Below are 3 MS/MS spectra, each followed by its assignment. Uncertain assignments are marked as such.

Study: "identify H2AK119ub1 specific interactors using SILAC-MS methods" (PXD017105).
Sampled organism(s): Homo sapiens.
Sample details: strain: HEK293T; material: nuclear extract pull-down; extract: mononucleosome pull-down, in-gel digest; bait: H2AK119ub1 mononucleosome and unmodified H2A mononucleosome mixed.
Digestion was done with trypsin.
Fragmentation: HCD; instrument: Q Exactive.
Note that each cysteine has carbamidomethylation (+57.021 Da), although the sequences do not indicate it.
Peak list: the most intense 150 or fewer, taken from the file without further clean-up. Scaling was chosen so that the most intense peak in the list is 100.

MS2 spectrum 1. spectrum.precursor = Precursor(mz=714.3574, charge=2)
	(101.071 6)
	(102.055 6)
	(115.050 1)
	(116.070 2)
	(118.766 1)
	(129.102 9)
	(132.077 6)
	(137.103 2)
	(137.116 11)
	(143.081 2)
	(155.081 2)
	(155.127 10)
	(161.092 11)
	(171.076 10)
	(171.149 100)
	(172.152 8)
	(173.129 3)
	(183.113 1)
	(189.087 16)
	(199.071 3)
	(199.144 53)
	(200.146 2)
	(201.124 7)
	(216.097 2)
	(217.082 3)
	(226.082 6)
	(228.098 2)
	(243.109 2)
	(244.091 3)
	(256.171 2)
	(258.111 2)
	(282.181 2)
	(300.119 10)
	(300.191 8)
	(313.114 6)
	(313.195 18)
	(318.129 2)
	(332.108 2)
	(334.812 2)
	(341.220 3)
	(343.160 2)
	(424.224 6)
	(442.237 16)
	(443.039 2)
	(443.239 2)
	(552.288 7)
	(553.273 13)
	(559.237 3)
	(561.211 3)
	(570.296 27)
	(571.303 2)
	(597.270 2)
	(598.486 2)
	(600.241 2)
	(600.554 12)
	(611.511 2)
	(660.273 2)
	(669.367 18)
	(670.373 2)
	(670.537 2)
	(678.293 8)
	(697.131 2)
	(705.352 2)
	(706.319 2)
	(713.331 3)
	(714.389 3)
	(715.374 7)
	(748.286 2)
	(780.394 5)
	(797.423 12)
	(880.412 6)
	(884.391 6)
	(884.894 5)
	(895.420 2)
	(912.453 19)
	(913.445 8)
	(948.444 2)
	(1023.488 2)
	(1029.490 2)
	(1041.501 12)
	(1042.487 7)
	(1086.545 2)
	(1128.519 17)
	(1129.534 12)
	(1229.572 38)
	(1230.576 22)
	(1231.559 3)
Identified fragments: 155.127 (y1 +K(+8.01)); 256.171 (y2 +T); 313.195 (y3 +G); 442.237 (y4 +E); 570.296 (y5 +Q); 669.367 (y6 +V); 797.423 (y7 +Q); 912.453 (y8 +D); 1041.501 (y9 +E); 1128.519 (y10 +S); 1229.572 (y11 +T); 199.144 (b2 +VV); 300.191 (b3 +T); 137.116 (y1-18); 424.224 (y4-18); 552.288 (y5-18); 553.273 (y5-17); 780.394 (y7-17); 895.420 (y8-17); 1023.488 (y9-18); 282.181 (b3-18); 171.149 (a2); 705.352 (prec-18^2); 161.092 (internal-TS-28); 171.076 (internal-TS-18); 173.129 (internal-VT-28); 183.113 (internal-VT-18); 189.087 (internal-TS); 199.071 (internal-SE-18); 201.124 (internal-VT); 216.097 (internal-DQ-28); 217.082 (internal-SE); 244.091 (internal-DQ); 300.119 (internal-TSE-18); 318.129 (internal-TSE); 332.108 (internal-SED); 343.160 (internal-DQV); 101.071 (Q immonium); 102.055 (E immonium); 172.152 (a2+i); 200.146 (b2+i); 443.239 (y4+i); 571.303 (y5+i); 670.373 (y6+i); 1230.576 (y11+i)
Candidates, best first:
#1 VVTSEDQVQEGTK(+8.01) | 99%
PTMs: a heavy SILAC label on K13; Molecular formula: C52[13C]6H98N14[15N]2O25; Monoisotopic mass: 1426.7031 Da; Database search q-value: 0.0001; Protein match: Cytoskeleton-associated protein 2 (CKAP2, Q8WWK9); Species: Homo sapiens; Precursor neutral mass: 1426.700 Da

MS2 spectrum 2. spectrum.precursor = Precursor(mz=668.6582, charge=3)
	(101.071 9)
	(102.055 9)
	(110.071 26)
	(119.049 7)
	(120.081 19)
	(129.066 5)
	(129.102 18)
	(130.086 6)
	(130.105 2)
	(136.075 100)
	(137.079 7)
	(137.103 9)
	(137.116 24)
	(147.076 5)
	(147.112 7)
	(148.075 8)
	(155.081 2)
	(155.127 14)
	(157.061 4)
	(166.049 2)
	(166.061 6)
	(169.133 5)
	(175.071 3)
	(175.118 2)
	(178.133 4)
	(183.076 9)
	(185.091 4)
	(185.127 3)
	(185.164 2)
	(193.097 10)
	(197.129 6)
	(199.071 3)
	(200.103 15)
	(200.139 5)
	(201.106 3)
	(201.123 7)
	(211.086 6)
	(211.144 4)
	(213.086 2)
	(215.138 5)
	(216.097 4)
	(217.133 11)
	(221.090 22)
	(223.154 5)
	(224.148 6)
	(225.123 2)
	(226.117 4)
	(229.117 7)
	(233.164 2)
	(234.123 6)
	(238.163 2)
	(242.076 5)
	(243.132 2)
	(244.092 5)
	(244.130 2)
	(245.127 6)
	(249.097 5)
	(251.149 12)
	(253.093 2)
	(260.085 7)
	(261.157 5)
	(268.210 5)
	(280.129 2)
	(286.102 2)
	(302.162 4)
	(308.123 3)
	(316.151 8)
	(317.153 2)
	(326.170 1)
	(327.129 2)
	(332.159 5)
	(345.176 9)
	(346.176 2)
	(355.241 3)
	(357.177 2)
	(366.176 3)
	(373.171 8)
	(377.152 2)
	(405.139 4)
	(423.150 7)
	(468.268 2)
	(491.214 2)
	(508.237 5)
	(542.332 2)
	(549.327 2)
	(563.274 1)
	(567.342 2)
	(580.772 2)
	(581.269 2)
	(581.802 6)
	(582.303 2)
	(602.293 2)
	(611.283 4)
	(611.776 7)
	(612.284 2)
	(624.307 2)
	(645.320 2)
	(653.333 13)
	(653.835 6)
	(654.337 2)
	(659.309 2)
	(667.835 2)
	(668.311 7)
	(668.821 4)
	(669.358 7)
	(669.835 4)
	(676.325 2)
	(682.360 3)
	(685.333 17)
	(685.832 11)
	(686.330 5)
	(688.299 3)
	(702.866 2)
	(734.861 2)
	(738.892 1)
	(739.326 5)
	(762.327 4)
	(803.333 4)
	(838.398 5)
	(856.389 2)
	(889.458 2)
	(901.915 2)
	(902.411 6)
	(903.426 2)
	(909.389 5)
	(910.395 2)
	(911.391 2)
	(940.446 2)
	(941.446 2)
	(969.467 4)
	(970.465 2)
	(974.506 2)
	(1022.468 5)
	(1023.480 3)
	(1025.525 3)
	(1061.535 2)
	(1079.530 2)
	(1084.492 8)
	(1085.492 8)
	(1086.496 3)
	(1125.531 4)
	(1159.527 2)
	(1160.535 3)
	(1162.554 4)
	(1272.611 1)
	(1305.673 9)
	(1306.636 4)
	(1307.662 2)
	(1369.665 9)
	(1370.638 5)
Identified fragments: 155.127 (y1 +K(+8.01)); 302.162 (y2 +M(+15.99)); 280.129 (y4^2 +EQ); 688.299 (y5 +E); 803.333 (y6 +D); 902.411 (y7 +V); 1125.531 (y9 +SK(+8.01)); 563.274 (y9^2); 1272.611 (y10 +F); 1369.665 (y11 +P); 685.333 (y11^2); 734.861 (y12^2 +V); 221.090 (b2 +YG); 308.123 (b3 +S); 423.150 (b4 +D); 137.116 (y1-18); 238.163 (y2-64); 624.307 (y5-64); 838.398 (y7-64); 974.506 (y8-64); 1061.535 (y9-64); 653.333 (y11-64^2); 676.325 (y11-18^2); 702.866 (y12-64^2); 405.139 (b4-18); 193.097 (a2); 242.076 (internal-GSD-18); 260.085 (internal-GSD); 316.151 (internal-SDI); 332.159 (internal-PFS); 373.171 (internal-GSDI); 468.268 (internal-PFSK(+8.01)); 682.360 (internal-PFSK(+8.01)VD); 101.071 (Q immonium); 102.055 (E immonium); 120.081 (F immonium); 136.075 (Y immonium); 137.079 (Y immonium+i); 317.153 (internal-SDI+i); 653.835 (y11-64^2+i); 654.337 (y11-64^2+2i); 685.832 (y11^2+i); 686.330 (y11^2+2i)
Candidates, best first:
#1 YGSDIVPFSK(+8.01)VDEEQM(+15.99)K(+8.01) | 99%
PTMs: a heavy SILAC label on K10, oxidation on M16 and a heavy SILAC label on K17; Molecular formula: C75[13C]12H134N16[15N]4O31S; Monoisotopic mass: 2002.9529 Da; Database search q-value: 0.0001; Protein match: X-ray repair cross-complementing protein 5 (XRCC5, P13010); Species: Homo sapiens; Precursor neutral mass: 2002.953 Da

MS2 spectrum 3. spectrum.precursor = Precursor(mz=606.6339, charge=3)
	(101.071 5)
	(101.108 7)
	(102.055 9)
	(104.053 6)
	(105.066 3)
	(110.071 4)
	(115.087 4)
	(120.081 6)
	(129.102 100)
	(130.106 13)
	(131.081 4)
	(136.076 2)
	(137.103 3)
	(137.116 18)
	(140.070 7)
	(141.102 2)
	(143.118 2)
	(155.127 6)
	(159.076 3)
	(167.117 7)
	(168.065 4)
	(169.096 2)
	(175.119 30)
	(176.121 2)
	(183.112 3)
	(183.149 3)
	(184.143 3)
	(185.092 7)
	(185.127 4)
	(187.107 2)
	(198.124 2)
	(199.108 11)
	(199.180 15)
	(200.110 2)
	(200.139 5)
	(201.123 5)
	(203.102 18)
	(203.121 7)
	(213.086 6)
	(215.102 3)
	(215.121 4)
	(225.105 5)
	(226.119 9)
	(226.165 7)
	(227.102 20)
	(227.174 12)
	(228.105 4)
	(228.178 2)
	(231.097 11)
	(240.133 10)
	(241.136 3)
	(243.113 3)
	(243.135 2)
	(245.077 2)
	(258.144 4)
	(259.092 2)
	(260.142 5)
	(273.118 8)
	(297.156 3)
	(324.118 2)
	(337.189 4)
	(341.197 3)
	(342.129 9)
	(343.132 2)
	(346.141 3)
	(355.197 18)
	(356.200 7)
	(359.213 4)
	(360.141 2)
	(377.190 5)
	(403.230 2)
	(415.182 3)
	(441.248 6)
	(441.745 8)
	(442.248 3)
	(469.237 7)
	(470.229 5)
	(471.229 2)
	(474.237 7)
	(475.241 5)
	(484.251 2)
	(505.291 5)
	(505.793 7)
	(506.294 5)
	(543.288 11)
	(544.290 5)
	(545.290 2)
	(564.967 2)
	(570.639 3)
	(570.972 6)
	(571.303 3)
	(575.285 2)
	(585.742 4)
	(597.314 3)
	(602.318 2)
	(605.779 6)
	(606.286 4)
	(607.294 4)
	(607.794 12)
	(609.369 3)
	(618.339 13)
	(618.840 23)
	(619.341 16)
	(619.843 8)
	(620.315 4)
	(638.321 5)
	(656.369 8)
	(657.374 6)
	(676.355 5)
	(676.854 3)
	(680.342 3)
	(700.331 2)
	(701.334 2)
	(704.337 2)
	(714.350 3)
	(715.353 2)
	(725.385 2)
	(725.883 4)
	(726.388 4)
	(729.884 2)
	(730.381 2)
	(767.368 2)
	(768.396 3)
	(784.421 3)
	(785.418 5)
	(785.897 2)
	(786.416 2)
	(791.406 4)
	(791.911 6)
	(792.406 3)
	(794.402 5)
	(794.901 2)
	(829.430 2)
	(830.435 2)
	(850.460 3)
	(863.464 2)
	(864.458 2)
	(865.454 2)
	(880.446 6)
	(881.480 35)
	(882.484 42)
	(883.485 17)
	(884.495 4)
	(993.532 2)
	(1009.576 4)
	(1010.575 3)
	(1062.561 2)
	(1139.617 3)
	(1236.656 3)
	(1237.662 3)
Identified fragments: 155.127 (y1 +K(+8.01)); 226.165 (y2 +A); 484.251 (y4 +EE); 714.350 (y6 +MV); 850.460 (y7 +K(+8.01)); 680.342 (y11^2); 729.884 (y12^2 +V); 794.402 (y13^2 +E); 231.097 (b2 +TE); 360.141 (b3 +E); 137.116 (y1-18); 785.897 (y13-17^2); 213.086 (b2-18); 342.129 (b3-18); 203.102 (a2); 102.055 (E immonium); 104.053 (M immonium); 343.132 (b3-18+i); 715.353 (y6+i); 730.381 (y12^2+i); 794.901 (y13^2+i)
Candidates, best first:
#1 TEEVDEEK(+8.01)K(+8.01)MVEEAK(+8.01) | 80%
#2 other | 20%
Precursor neutral mass: 1816.880 Da